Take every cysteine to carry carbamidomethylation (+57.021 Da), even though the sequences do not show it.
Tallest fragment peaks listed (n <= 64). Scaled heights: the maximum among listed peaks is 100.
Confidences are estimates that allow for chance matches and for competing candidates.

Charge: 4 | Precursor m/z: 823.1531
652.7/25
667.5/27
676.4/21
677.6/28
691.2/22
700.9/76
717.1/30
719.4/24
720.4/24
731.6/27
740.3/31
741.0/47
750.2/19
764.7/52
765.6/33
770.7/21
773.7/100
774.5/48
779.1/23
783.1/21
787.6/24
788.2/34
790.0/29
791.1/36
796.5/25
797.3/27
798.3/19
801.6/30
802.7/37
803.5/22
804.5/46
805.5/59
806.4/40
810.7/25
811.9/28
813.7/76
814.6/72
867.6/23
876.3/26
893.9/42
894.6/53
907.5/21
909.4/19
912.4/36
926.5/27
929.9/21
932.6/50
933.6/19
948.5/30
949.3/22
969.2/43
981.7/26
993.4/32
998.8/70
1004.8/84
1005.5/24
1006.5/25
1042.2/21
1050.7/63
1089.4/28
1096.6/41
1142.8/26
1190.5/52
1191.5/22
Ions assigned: 909.4 y9; 912.4 b18^2; 969.2 b19^2; 1006.5 y10; 1050.7 b20^2; 1142.8 b22^2; 1190.5 y12; 1191.5 y12 iso1
Rank 1: NAQPGTVIHPGQPQVQVANYPSPGYGQGPAPY (0.60); alternatively other (0.40)
Precursor neutral mass: 3288.583 Da

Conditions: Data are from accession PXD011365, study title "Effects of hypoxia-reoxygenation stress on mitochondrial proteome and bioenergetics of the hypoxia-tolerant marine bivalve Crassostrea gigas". The specimen is from Magallana gigas. Sample conditions: material: gill mitochondria; extract: phosphoprotein-enriched mitochondrial proteins. Protein digestion was performed with trypsin. Fragment m/z values are accurate only to about 0.5.